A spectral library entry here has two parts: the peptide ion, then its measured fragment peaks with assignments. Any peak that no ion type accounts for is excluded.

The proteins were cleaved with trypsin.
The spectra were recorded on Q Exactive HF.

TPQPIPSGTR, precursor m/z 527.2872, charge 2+
productMz=158.092, abundance=15, annotation=y1-NH3
productMz=171.113, abundance=26, annotation=a2
productMz=175.119, abundance=71, annotation=y1
productMz=199.108, abundance=20, annotation=b2
productMz=309.160, abundance=10, annotation=b3-H2O
productMz=333.188, abundance=17, annotation=y3
productMz=517.273, abundance=48, annotation=y5
productMz=727.410, abundance=100, annotation=y7
productMz=838.438, abundance=10, annotation=y8-NH3
How sure: 0.99